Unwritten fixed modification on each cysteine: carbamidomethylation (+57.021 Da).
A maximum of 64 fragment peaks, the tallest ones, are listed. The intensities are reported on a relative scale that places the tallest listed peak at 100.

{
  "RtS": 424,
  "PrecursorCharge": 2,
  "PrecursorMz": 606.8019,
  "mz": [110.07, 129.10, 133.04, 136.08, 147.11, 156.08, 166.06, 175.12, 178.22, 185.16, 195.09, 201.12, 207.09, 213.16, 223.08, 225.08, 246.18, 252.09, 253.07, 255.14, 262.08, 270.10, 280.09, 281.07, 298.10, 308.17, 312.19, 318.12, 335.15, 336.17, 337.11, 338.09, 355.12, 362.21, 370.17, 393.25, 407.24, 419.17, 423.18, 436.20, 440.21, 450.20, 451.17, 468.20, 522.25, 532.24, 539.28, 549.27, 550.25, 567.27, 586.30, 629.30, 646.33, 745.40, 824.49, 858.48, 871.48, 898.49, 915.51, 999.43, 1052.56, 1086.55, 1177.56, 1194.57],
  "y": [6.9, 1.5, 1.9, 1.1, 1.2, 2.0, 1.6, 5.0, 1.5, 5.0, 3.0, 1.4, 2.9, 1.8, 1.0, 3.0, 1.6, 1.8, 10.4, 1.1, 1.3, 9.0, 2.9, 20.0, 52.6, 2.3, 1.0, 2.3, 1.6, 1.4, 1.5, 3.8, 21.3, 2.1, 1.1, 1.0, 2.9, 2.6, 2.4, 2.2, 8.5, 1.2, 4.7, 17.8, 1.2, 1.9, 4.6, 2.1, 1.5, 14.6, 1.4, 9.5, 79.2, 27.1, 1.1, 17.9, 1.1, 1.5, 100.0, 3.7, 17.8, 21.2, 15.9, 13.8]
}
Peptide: CHGLVPLTCR
Certainty: 99%
Other contenders: none
PTMs: only the fixed ones
Molecular formula: C50H85N17O14S2
Monoisotopic mass: 1211.5903 Da
Error: -0.9 ppm
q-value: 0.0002
Order not shown by the fragments: P6-L7
Marked peaks: 110.07 [immonium H], 133.04 [a1], 175.12 [y1], 185.16 [internal-LV-CO], 195.09 [internal-HG], 213.16 [internal-LV], 262.08 [internal-TC], 270.10 [a2], 280.09 [b2-H2O], 298.10 [b2], 308.17 [internal-HGL], 312.19 [internal-PLT], 318.12 [y2-NH3], 335.15 [y2], 337.11 [b3-H2O], 355.12 [b3], 407.24 [internal-HGLV], 419.17 [y3-NH3], 436.20 [y3], 440.21 [a4], 450.20 [b4-H2O], 468.20 [b4], 539.28 [a5], 567.27 [b5], 629.30 [y5-NH3], 646.33 [y5], 745.40 [y6], 858.48 [y7], 915.51 [y8], 1052.56 [y9]

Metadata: The protease here was trypsin. These spectra were measured on Orbitrap Fusion Lumos.